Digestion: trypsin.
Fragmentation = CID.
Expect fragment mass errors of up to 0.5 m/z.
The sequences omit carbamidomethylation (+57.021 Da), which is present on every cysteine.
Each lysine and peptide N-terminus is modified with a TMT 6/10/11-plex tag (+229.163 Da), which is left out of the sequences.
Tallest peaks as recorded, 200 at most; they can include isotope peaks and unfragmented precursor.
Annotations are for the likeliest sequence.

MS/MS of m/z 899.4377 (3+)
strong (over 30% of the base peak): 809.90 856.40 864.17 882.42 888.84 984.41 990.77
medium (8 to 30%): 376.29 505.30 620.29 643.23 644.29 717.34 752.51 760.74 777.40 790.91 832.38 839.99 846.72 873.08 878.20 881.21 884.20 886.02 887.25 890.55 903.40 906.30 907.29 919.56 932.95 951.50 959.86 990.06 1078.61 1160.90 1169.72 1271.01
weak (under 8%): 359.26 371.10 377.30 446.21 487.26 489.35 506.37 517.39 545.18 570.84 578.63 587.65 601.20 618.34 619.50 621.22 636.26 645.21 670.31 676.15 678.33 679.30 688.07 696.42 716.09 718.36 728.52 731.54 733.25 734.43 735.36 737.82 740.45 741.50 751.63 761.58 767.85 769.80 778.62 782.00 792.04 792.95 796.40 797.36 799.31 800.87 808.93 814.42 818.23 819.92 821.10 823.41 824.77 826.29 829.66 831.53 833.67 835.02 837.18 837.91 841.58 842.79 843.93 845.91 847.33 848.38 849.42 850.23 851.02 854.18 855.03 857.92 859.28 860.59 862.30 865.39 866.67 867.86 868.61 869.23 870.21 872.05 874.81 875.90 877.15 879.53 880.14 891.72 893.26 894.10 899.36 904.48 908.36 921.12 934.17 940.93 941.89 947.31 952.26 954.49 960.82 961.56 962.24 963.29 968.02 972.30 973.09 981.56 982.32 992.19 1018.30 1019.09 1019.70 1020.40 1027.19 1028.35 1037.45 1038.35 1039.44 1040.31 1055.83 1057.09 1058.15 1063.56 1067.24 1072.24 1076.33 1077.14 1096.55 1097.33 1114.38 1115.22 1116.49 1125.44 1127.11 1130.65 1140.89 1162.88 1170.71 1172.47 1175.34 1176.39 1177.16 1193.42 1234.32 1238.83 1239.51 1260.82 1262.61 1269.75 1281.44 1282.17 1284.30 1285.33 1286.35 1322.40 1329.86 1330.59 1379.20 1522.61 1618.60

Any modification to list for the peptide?
No, none.

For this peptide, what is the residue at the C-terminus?
Lysine, symbol K.

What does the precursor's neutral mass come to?
The neutral mass is 2695.291 Da, from (m/z − 1.00728) × 3.

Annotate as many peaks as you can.
y13-H2O 2+ or y13-NH3 2+ 888.84; b13 2+ 809.90; b16 2+ 990.77; y12 2+ 839.99; b15 2+ 932.95; y7 1078.61; b7 903.40; y4 717.34; y5 832.38; y2 505.30; y1 376.29; b12 2+ 752.51; y19 2+ 1169.72; y3 618.34; b3 545.18; b7 isotope 904.48; y4 isotope 718.36; y2 isotope 506.37; b2 446.21; y1 isotope 377.30; y3 isotope 619.50; y11 1522.61

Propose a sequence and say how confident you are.
ESVVSGDDRAEEDMDDVLEK
ID confidence: 0.99

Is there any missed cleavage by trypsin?
1 skipped, after R9.

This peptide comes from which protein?
Microtubule-associated protein 1B (Map1b, P14873), residues 988 to 1007.